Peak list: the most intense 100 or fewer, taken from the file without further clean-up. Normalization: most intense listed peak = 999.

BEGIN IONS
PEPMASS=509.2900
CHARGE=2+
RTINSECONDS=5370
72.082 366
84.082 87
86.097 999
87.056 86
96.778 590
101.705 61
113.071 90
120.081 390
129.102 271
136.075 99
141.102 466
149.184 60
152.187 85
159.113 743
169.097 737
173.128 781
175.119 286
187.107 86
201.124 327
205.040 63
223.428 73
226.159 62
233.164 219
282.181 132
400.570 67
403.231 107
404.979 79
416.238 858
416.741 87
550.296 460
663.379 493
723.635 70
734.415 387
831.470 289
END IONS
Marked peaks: 175.119 y1, 403.231 y3, 550.296 y4, 663.379 y5, 734.415 y6, 831.470 y7, 416.238 y7²⁺, 187.107 b2, 169.097 b2-H2O, 159.113 a2, 282.181 int. PAI, 72.082 immonium V, 86.097 immonium L/I, 120.081 immonium F, 416.741 y7²⁺ 13C
Best match: SVPAIFLDR (prob. 0.99)
PTMs: none
Calculated monoisotopic mass: 1016.5655 Da
Precursor error: -0.0 ppm
Share of listed intensity explained: 64%
From protein: D-glycero-beta-D-manno-heptose-1,7-bisphosphate 7-phosphatase (gmhB, P63229)
Residues: 4-12
Protein's organism: Escherichia coli
Measured neutral mass: 1016.565 Da

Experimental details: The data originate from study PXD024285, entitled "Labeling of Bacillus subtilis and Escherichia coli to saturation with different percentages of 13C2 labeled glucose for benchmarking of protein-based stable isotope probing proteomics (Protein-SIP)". The study's record names Escherichia coli and Bacillus subtilis subsp. subtilis 6051-HGW. The sample: strain: K12; material: cells; medium: M9 minimal medium with glucose; treatment: glucose-2-13C labeling; dose: 0% 13C2 glucose (natural abundance). The enzyme used for digestion was trypsin. Recorded with HCD fragmentation (instrument: Q Exactive Plus).